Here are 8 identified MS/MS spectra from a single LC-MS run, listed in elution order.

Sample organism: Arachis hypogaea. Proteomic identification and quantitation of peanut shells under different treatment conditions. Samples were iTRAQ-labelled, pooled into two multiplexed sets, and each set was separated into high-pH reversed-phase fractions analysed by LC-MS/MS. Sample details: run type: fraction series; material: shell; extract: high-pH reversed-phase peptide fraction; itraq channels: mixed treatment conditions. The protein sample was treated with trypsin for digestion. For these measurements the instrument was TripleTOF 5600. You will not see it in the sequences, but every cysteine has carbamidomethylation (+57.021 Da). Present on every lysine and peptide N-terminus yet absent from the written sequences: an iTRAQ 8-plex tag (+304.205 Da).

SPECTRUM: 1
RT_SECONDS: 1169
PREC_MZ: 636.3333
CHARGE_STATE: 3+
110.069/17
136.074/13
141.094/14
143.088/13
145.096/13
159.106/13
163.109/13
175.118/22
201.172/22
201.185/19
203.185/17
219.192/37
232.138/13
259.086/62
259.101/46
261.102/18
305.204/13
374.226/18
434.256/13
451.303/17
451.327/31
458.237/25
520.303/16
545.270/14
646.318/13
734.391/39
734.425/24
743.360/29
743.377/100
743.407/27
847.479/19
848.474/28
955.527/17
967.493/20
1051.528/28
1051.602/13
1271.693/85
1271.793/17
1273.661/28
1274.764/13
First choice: SQDVIM[Oxidation]GLPTSPEGR
Match probability: 99%
Other candidates: none
Annotated peaks:
175.118 y1
232.138 y2
458.237 y4
520.303 b2
545.270 y5
646.318 y6
734.391 b4
743.377 y7
847.479 b5
1051.528 b7

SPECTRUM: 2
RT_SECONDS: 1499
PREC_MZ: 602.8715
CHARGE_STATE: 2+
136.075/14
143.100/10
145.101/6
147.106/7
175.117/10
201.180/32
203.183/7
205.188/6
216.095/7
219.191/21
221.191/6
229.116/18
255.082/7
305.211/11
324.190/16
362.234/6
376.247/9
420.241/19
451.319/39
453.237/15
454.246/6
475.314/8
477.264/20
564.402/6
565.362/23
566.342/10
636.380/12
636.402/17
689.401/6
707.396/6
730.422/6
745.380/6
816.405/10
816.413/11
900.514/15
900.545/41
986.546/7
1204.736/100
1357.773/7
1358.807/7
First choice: GLMTPIIR
Match probability: 90%
Other candidates: none
Annotated peaks:
175.117 y1
305.211 tag ion
362.234 b1
475.314 b2
689.401 b4-H2O
707.396 b4
730.422 y6

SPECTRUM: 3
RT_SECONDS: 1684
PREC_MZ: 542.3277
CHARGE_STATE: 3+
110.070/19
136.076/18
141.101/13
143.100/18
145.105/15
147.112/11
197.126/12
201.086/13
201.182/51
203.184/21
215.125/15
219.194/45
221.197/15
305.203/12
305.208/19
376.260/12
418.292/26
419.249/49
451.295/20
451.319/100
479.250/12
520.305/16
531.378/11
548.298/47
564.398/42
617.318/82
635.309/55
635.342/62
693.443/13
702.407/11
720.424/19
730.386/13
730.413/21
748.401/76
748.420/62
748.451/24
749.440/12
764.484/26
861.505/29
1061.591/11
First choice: NESLIAELK
Match probability: 99%
Other candidates: none
Annotated peaks:
201.086 int. AE
419.249 b1
451.319 y1
520.305 a2
548.298 b2
564.398 y2
617.318 b3-H2O
635.342 b3
693.443 y3
720.424 a4
730.413 b4-H2O
748.420 b4
764.484 y4
861.505 b5
1061.591 b7

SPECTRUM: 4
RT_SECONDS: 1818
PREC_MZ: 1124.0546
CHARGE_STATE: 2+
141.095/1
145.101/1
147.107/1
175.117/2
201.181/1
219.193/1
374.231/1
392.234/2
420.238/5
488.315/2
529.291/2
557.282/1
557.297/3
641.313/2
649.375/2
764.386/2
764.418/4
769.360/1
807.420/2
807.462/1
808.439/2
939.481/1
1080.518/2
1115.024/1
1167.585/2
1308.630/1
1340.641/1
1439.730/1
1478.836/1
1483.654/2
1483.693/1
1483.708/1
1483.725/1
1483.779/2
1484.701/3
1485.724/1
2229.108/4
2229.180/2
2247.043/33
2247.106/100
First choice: STGVDGSGDVEANLATMYR
Match probability: 90%
Other candidates: none
Annotated peaks:
175.117 y1
641.313 y5
649.375 b4
764.418 b5
939.481 y8
1080.518 b9
1115.024 precursor-H2O^2
1167.585 y10
1308.630 b11
1483.693 y14
2247.106 precursor

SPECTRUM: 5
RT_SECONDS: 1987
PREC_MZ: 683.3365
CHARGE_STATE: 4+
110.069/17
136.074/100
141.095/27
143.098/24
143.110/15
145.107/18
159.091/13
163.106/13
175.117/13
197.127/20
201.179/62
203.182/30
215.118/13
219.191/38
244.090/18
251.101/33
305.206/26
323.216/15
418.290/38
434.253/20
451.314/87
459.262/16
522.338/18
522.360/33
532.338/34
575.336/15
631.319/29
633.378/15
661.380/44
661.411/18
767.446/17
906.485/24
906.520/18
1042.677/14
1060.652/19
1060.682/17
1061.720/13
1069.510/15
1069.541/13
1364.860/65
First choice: LNESTGYIDYDQMENMAK
Match probability: 90%
Other candidates: none
Annotated peaks:
136.074 imm. Y
418.290 b1
451.314 y1
522.360 y2
532.338 b2
633.378 a3
661.380 b3
767.446 y4
906.485 b6
1069.541 b7

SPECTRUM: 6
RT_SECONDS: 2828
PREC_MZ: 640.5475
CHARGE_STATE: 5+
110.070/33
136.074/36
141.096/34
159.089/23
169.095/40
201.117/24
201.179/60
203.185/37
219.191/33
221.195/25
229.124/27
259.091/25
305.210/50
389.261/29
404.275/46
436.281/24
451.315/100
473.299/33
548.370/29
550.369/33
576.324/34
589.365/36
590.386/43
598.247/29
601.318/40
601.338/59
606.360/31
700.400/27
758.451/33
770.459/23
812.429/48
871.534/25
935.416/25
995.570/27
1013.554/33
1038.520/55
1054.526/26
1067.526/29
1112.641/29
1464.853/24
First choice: VGQISHSVVLGTFNVGDQGEGIVPDLTR
Match probability: 90%
Other candidates: none
Annotated peaks:
110.070 imm. H
589.365 b3
601.338 y5
606.360 b9^2
700.400 y6
995.570 b7-H2O
1112.641 b8
1464.853 b12-H2O

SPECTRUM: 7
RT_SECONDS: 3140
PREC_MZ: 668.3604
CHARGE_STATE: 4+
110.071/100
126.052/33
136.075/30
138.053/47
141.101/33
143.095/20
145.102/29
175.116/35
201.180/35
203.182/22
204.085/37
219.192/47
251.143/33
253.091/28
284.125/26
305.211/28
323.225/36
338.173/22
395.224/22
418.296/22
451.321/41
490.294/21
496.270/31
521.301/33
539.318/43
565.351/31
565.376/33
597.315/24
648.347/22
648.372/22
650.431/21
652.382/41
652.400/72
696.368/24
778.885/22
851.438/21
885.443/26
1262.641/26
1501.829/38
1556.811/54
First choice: SFLHLPDPSDLLAQADSLDRR
Match probability: 90%
Other candidates: none
Annotated peaks:
110.071 imm. H
175.116 y1
305.211 tag ion
395.224 b4^2
521.301 b2-H2O
539.318 b2
652.400 b3
1556.811 y14

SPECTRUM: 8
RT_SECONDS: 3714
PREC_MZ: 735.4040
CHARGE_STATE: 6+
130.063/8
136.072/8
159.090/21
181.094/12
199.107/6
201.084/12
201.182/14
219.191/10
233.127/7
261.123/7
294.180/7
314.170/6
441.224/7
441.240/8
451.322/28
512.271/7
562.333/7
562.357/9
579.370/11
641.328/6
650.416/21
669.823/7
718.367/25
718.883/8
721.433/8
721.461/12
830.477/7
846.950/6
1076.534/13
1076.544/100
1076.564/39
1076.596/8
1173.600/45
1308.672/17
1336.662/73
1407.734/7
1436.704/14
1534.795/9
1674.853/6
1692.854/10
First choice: RPASNMDPYVVTGLLAETTLLWEPTLEAEALAAQK
Match probability: 90%
Other candidates: none
Annotated peaks:
159.090 imm. W
199.107 int. PT
233.127 int. PY-CO
261.123 int. PY
314.170 int. LAE
451.322 y1
512.271 int. PTLEA
562.357 y2-NH3
579.370 y2
650.416 y3
718.367 b10^2
721.461 y4
830.477 b5
846.950 b13^2
1076.544 b7
1173.600 b8
1308.672 a9
1336.662 b9
1534.795 b11
1674.853 b13-H2O
1692.854 b13